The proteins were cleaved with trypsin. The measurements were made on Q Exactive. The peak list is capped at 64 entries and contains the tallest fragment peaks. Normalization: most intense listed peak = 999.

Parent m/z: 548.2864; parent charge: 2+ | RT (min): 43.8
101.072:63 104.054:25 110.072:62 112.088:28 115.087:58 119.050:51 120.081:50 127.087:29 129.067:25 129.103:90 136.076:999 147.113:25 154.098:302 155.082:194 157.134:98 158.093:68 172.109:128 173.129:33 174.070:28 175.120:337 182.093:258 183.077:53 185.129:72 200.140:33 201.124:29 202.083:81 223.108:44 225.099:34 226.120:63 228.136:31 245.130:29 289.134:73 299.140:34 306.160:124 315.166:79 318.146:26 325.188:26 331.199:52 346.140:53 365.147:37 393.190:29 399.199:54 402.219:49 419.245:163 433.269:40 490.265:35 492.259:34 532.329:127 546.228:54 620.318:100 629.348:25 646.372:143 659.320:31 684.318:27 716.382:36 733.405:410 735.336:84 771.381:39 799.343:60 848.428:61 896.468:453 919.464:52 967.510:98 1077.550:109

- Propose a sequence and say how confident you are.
  - QAYSNILMR 99%

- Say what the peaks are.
  101.07 [a(1)+] | 104.05 [imm(M)] | 112.09 [imm(R-NH3)] | 136.08 [imm(Y)] | 158.09 [y(1)-NH3+] | 172.11 [a(2)+] | 175.12 [y(1)+] | 182.09 [b(2)-H2O+] | 183.08 [b(2)-NH3+] | 200.14 [int(NI-CO)] | 202.08 [int(SN)] | 228.14 [int(NI)] | 245.13 [int(LM)] | 289.13 [y(2)-NH3+] | 306.16 [y(2)+] | 315.17 [int(SNI)] | 346.14 [b(3)-NH3+] | 365.15 [int(YSN)] | 402.22 [y(3)-NH3+] | 419.25 [y(3)+] | 532.33 [y(4)+] | 546.23 [b(5)-H2O+] | 629.35 [y(5)-NH3+] | 646.37 [y(5)+] | 659.32 [b(6)-H2O+] | 716.38 [y(6)-NH3+] | 733.41 [y(6)+] | 896.47 [y(7)+] | 967.51 [y(8)+]